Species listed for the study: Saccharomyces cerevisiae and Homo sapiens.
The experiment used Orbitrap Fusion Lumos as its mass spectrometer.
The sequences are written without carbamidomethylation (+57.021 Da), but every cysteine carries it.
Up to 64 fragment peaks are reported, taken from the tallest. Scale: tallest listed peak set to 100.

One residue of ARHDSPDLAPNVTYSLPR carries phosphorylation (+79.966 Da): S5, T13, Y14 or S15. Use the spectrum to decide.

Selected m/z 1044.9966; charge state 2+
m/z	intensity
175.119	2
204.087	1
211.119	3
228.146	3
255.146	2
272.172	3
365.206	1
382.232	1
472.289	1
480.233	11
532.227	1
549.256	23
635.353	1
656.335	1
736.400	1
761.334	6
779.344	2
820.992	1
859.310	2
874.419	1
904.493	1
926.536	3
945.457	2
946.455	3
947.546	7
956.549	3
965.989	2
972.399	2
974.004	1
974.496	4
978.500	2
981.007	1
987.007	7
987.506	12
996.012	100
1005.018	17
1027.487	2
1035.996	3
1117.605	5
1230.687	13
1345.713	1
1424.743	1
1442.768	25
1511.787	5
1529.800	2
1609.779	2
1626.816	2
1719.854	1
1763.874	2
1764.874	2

y10 at 1117.605, y11 at 1230.687 and y13 at 1442.768: consistent with S5, not with T13. There is a fit between y10 at 1117.605, y11 at 1230.687 and y13 at 1442.768 and S5, and none between y10 at 1117.605, y11 at 1230.687 and y13 at 1442.768 and Y14. Judged by y10 at 1117.605, y11 at 1230.687 and y13 at 1442.768, the fit is to S5 and not to S15. The site is S5, and the peptide is written ARHDS[Phospho]PDLAPNVTYSLPR.

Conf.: very strong, 99%
Ion assignments: y1 at 175.119; y2 at 272.172; y4 at 472.289; y5 at 635.353; y6 at 736.400; y10 at 1117.605; y11 at 1230.687; y12 at 1345.713; y13 at 1442.768; y14 at 1609.779; b2 at 228.146; b3 at 365.206; b4 at 480.233; b7 at 859.310; b8 at 972.399; y2-NH3 at 255.146; y14-H3PO4 at 1511.787; y15-H3PO4 at 1626.816; y16-H3PO4 at 1763.874; b2-NH3 at 211.119; b5-H3PO4 at 549.256; b7-H3PO4 at 761.334; b8-H3PO4 at 874.419; b9-H3PO4 at 945.457; b16-H3PO4 at 1719.854; p-H3PO4++ at 996.012; p-H2O++ at 1035.996; b9-H3PO4 M+1 at 946.455; y16-H3PO4 M+1 at 1764.874